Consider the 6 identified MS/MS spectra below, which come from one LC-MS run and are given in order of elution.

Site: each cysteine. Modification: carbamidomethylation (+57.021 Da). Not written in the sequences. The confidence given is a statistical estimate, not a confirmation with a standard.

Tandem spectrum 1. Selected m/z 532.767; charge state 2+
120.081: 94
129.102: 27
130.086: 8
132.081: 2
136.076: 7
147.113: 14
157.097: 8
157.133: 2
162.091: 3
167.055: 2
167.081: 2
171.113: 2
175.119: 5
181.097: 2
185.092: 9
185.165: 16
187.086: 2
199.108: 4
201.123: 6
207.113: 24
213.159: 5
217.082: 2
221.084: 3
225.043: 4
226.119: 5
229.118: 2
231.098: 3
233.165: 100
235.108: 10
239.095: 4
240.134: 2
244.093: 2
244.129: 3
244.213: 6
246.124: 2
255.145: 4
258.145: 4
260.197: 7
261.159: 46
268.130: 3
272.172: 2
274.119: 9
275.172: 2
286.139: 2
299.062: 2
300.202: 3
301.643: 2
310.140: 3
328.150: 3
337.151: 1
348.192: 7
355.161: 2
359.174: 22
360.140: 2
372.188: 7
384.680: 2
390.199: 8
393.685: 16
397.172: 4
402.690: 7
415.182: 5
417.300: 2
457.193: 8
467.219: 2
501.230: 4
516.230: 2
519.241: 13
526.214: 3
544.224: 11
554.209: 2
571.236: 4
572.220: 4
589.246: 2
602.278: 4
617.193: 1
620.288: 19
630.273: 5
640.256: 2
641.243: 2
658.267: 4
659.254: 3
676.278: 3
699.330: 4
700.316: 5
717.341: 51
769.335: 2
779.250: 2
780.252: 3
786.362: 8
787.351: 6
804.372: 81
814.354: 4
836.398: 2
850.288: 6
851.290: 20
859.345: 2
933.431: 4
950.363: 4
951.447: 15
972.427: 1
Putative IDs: {"LFSPTEENK": 0.99}
Calculated monoisotopic mass: 1063.5186 Da
Measured neutral mass: 1063.519 Da
Ion assignments:
m/z 120.081: Imm-F
m/z 129.102: y1-H2O
m/z 130.086: y1-NH3
m/z 147.113: y1
m/z 157.097: internal SP-CO
m/z 167.081: internal SP-H2O
m/z 171.113: internal PT-CO
m/z 181.097: internal PT-H2O
m/z 185.092: internal SP
m/z 199.108: internal PT
m/z 207.113: internal FS-CO
m/z 231.098: internal TE
m/z 233.165: a2
m/z 235.108: internal FS
m/z 244.093: internal EN
m/z 244.129: y2-NH3
m/z 261.159: b2
m/z 268.130: internal SPT-H2O
m/z 286.139: internal SPT
m/z 301.643: y5-H2O^2
m/z 310.140: internal PTE-H2O
m/z 328.150: internal PTE
m/z 348.192: b3
m/z 359.174: y6^2
m/z 360.140: internal TEE
m/z 372.188: y3-H2O
m/z 390.199: y3
m/z 393.685: y7-H2O^2
m/z 402.690: y7^2
m/z 415.182: internal SPTE
m/z 457.193: internal PTEE
m/z 467.219: y8-H2O^2
m/z 501.230: y4-H2O
m/z 519.241: y4
m/z 571.236: internal PTEEN
m/z 602.278: y5-H2O
m/z 620.288: y5
m/z 699.330: y6-H2O
m/z 700.316: y6-NH3
m/z 717.341: y6
m/z 786.362: b7-H2O
m/z 787.351: y7-NH3
m/z 804.372: b7
m/z 933.431: y8-H2O
m/z 951.447: y8

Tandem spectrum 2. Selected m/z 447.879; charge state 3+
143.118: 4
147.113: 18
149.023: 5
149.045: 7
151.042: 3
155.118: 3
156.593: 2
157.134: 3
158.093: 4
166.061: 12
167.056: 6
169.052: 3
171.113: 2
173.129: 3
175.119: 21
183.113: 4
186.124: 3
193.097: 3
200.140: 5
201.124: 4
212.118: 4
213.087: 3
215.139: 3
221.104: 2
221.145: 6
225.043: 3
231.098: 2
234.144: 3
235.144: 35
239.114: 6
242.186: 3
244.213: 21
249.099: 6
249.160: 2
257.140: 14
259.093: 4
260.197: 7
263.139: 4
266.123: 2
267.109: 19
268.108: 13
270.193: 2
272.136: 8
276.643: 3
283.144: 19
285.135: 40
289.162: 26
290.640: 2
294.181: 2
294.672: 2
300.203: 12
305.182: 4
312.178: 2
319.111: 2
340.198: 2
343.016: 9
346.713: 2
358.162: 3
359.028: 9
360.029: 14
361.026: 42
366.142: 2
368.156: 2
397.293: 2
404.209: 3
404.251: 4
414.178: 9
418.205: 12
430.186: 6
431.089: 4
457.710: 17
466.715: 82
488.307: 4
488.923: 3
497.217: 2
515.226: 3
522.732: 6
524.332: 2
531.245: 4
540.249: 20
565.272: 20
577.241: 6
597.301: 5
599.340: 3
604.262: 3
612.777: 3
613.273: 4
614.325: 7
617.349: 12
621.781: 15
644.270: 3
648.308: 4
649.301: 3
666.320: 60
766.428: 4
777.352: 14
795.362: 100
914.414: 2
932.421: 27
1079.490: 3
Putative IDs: {"VYFHETFENR": 0.99}
Calculated monoisotopic mass: 1340.6149 Da
Source protein: Calreticulin (CRT, P83003)
Species: Entamoeba histolytica
Measured neutral mass: 1340.615 Da
Ion assignments:
m/z 158.093: y1-NH3
m/z 175.119: y1
m/z 213.087: internal ET-H2O
m/z 231.098: internal ET
m/z 235.144: a2
m/z 239.114: internal HE-CO
m/z 249.099: internal HE-H2O
m/z 257.140: internal FH-CO
m/z 263.139: b2
m/z 267.109: internal HE
m/z 272.136: y2-NH3
m/z 285.135: internal FH
m/z 289.162: y2
m/z 368.156: internal HET
m/z 414.178: internal FHE
m/z 418.205: y3
m/z 457.710: y7-H2O^2
m/z 466.715: y7^2
m/z 515.226: internal FHET
m/z 531.245: y8-H2O^2
m/z 540.249: y8^2
m/z 565.272: y4
m/z 577.241: internal YFHE
m/z 612.777: y9-H2O^2
m/z 613.273: y9-NH3^2
m/z 621.781: y9^2
m/z 648.308: y5-H2O
m/z 666.320: y5
m/z 777.352: b6
m/z 795.362: y6
m/z 914.414: y7-H2O
m/z 932.421: y7
m/z 1079.490: y8

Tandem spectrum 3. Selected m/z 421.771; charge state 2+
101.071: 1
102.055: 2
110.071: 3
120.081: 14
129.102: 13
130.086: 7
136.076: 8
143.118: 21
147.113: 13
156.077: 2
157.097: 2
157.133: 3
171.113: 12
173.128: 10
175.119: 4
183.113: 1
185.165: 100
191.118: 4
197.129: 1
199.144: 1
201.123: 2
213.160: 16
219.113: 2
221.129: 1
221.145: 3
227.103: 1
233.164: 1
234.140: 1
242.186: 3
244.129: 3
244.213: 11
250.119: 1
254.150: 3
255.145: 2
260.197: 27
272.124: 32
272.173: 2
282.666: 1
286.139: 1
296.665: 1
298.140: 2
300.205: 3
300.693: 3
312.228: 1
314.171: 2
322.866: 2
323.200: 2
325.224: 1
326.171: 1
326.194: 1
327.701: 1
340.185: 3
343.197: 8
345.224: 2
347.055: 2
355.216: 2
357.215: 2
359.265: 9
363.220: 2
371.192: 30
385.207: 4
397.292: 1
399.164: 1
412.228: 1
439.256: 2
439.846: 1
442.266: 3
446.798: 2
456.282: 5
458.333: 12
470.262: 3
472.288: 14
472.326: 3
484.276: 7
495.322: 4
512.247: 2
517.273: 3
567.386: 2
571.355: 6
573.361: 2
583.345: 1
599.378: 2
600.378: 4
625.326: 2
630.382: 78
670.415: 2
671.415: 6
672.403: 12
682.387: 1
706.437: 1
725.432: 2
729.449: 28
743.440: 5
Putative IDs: {"LVGDVVLK": 0.99}
Calculated monoisotopic mass: 841.5273 Da
Source protein: UTP--glucose-1-phosphate uridylyltransferase (EHI_000440, C4LZ95)
Species: Entamoeba histolytica
Measured neutral mass: 841.527 Da
Ion assignments:
m/z 129.102: y1-H2O
m/z 130.086: y1-NH3
m/z 147.113: y1
m/z 157.097: internal VG
m/z 185.165: a2
m/z 199.144: internal VV
m/z 213.160: b2
m/z 242.186: a3
m/z 260.197: y2
m/z 272.124: internal VGD
m/z 312.228: internal VVL
m/z 314.171: internal DVV
m/z 357.215: a4
m/z 359.265: y3
m/z 371.192: internal VGDV
m/z 385.207: b4
m/z 456.282: a5
m/z 458.333: y4
m/z 484.276: b5
m/z 573.361: y5
m/z 583.345: b6
m/z 630.382: y6
m/z 729.449: y7

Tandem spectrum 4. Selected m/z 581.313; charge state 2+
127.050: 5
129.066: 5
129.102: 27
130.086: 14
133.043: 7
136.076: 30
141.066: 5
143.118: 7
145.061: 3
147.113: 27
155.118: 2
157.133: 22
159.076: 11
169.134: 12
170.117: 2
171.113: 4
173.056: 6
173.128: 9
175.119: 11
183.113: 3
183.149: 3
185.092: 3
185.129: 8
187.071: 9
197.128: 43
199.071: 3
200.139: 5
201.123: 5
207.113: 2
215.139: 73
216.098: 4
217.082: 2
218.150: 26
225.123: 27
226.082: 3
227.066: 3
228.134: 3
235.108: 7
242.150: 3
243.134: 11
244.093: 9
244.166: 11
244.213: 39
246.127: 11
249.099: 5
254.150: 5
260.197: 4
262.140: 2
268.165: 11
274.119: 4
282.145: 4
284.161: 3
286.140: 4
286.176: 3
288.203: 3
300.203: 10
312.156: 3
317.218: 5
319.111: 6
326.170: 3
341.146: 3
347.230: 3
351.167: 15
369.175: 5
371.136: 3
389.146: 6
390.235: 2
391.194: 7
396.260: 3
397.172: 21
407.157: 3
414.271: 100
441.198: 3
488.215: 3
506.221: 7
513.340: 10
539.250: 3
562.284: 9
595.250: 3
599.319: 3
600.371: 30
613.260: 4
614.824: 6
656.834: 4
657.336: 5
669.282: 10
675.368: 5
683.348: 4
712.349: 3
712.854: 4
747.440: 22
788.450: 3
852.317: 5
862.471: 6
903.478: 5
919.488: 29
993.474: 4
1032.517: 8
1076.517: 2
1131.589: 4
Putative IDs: {"ELGDFSVPVAK": 0.99}
Calculated monoisotopic mass: 1160.6077 Da
Source protein: arginine--tRNA ligase (EHI_127020, C4LWX7)
Species: Entamoeba histolytica
Measured neutral mass: 1160.611 Da
Ion assignments:
m/z 129.102: y1-H2O
m/z 130.086: y1-NH3
m/z 143.118: internal LG-CO
m/z 145.061: internal GD-CO
m/z 147.113: y1
m/z 169.134: internal VP-CO
m/z 171.113: internal LG
m/z 173.056: internal GD
m/z 197.128: internal VP
m/z 200.139: y2-H2O
m/z 201.123: y2-NH3
m/z 207.113: internal FS-CO
m/z 215.139: a2
m/z 218.150: y2
m/z 225.123: b2-H2O
m/z 235.108: internal FS
m/z 243.134: b2
m/z 268.165: internal PVA
m/z 282.145: b3-H2O
m/z 284.161: internal SVP
m/z 286.140: internal LGD
m/z 317.218: y3
m/z 396.260: y4-H2O
m/z 397.172: b4-H2O
m/z 407.157: internal GDFS
m/z 414.271: y4
m/z 513.340: y5
m/z 600.371: y6
m/z 747.440: y7
m/z 862.471: y8
m/z 919.488: y9
Probably mixed in: ALNESPVEDLIGDKDK (3+, m/z 581.63): b2 185.129, y2 262.140, y3 390.235, y5 562.284, y6 675.368, y7 788.450, y8 903.478, y9 1032.517, y10 1131.589

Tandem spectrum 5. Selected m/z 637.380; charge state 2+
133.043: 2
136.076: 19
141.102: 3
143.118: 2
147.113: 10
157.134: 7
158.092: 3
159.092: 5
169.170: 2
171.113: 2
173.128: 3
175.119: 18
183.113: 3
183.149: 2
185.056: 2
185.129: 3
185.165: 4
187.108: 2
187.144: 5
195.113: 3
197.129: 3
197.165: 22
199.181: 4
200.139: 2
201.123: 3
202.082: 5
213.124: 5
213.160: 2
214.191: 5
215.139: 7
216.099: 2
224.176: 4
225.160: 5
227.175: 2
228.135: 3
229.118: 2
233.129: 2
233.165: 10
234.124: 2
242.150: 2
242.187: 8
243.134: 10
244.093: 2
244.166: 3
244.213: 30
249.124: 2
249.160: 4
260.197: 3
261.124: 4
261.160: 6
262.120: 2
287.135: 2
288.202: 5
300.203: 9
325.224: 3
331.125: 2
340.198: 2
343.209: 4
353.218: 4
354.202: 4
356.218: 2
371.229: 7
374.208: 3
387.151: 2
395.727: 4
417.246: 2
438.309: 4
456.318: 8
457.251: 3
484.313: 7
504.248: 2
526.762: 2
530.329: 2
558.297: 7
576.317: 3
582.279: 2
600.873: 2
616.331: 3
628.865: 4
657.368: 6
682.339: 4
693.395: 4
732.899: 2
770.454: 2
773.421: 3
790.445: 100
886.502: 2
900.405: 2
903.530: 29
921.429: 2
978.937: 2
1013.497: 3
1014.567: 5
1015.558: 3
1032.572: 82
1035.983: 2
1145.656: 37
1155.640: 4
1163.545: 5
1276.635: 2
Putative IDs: {"KIELPYLLER": 0.99}
Calculated monoisotopic mass: 1272.7442 Da
Source protein: Protein SEY1 homolog 2 (EHI_054180, C4M6U3)
Species: Entamoeba histolytica
Measured neutral mass: 1272.745 Da
Ion assignments:
m/z 136.076: Imm-Y
m/z 158.092: y1-NH3
m/z 175.119: y1
m/z 199.181: internal LL-CO
m/z 214.191: a2
m/z 215.139: internal IE-CO
m/z 224.176: b2-H2O
m/z 225.160: b2-NH3
m/z 227.175: internal LL
m/z 233.129: internal PY-CO
m/z 242.187: b2
m/z 243.134: internal IE
m/z 261.124: internal PY
m/z 287.135: y2-NH3
m/z 353.218: b3-H2O
m/z 354.202: b3-NH3
m/z 356.218: internal IEL
m/z 371.229: b3
m/z 374.208: internal LPY
m/z 395.727: y6^2
m/z 417.246: y3
m/z 456.318: a4
m/z 484.313: b4
m/z 530.329: y4
m/z 616.331: internal PYLLE
m/z 628.865: precursor-NH3^2
m/z 693.395: y5
m/z 773.421: y6-NH3
m/z 790.445: y6
m/z 886.502: y7-NH3
m/z 903.530: y7
m/z 1014.567: y8-H2O
m/z 1032.572: y8
m/z 1145.656: y9

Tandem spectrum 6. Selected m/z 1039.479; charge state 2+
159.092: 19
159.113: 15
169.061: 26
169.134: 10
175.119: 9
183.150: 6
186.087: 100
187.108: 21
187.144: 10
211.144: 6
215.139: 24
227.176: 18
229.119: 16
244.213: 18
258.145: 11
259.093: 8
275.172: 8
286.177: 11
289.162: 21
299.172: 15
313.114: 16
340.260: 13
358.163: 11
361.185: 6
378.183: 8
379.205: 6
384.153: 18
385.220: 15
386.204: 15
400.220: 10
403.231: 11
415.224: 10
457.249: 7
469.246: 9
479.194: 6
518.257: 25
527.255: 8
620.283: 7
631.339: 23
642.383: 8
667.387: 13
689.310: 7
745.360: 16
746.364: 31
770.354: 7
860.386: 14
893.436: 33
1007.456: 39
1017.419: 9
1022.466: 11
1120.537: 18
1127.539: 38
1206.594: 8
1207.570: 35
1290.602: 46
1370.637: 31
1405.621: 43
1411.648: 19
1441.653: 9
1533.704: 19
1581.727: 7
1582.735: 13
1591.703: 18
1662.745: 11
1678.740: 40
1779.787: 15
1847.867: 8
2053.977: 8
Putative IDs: {"GQLTSWDYSFFDLDQQK": 0.99}
Calculated monoisotopic mass: 2076.9429 Da
Source protein: Glycoprotein FP21, putative (EHI_065310, B1N401)
Species: Entamoeba histolytica
Measured neutral mass: 2076.943 Da
Ion assignments:
m/z 159.092: Imm-W
m/z 169.061: b2-NH3
m/z 186.087: b2
m/z 187.144: internal LT-CO
m/z 215.139: internal LT
m/z 229.119: internal DL
m/z 258.145: y2-NH3
m/z 275.172: y2
m/z 299.172: b3
m/z 385.220: y3-H2O
m/z 386.204: y3-NH3
m/z 400.220: b4
m/z 403.231: y3
m/z 469.246: b5-H2O
m/z 518.257: y4
m/z 631.339: y5
m/z 746.364: y6
m/z 770.354: b7-H2O
m/z 893.436: y7
m/z 1127.539: y9
m/z 1290.602: y10
m/z 1405.621: y11
m/z 1591.703: y12
m/z 1678.740: y13
m/z 1779.787: y14

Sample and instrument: The specimen is from Entamoeba histolytica HM-1:IMSS. DSP crosslinking, anti-HA agarose immunoprecipitation, HA-peptide elution; SP3 cleanup, reduction/alkylation, on-bead trypsin digestion; nanoLC C18 reverse-phase, Orbitrap Fusion Lumos DDA with HCD; Mascot/Scaffold search. Conditions of this sample: strain: HM-1:IMSS; material: trophozoites; genotype: HA-EhRacM overexpression; treatment: DSP crosslinking; medium: BIS medium; extract: anti-HA co-immunoprecipitation eluate. Proteins were proteolysed with trypsin. Spectrometer: Orbitrap Fusion Lumos.